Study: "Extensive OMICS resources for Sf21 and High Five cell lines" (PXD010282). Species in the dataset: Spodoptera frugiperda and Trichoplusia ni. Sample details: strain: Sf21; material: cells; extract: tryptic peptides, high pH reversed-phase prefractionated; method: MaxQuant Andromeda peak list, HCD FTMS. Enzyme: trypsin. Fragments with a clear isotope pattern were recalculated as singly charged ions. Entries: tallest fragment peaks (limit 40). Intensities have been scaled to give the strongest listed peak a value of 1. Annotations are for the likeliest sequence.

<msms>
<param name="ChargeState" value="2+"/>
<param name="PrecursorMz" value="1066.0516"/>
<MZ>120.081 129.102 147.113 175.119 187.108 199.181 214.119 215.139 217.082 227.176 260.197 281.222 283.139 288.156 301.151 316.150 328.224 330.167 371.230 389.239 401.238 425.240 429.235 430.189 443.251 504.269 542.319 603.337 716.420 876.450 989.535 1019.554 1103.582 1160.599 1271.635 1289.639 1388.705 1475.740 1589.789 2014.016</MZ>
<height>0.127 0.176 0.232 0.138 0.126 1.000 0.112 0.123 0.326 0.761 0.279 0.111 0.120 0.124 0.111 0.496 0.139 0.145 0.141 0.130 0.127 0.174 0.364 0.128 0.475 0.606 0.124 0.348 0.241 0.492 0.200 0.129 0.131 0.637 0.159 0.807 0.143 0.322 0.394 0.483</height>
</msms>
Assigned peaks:
| m/z | ion |
|---|---|
| 129.102 | y_1-H2O |
| 147.113 | y_1 |
| 187.108 | int SV |
| 199.181 | a_2 |
| 214.119 | int VN |
| 215.139 | int IT |
| 217.082 | int TD |
| 227.176 | b_2 |
| 260.197 | y_2 |
| 283.139 | int VNS-H2O |
| 301.151 | int VNS |
| 316.150 | int TDV |
| 328.224 | b_3 |
| 330.167 | int ITD |
| 371.230 | y_3-H2O |
| 389.239 | y_3 |
| 425.240 | b_4-H2O |
| 429.235 | int ITDV |
| 430.189 | int TDVN |
| 443.251 | b_4 |
| 504.269 | y_4 |
| 542.319 | b_5 |
| 603.337 | y_5 |
| 716.420 | y_6 |
| 876.450 | y_7 |
| 989.535 | y_8 |
| 1103.582 | y_9 |
| 1160.599 | y_10 |
| 1271.635 | y_11-H2O |
| 1289.639 | y_11 |
| 1388.705 | y_12 |
| 1475.740 | y_13 |
| 1589.789 | y_14 |
Peptide candidates:
1. LITDVNSVEGNIC(+57.02)LVDELK 99%
Formula: C91H155N23O33S
Monoisotopic mass: 2130.0878 Da
Mass error: +0.4 ppm
Backbone bonds with an ion: 17 of 18
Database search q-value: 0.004
Residues whose order the peaks leave open: none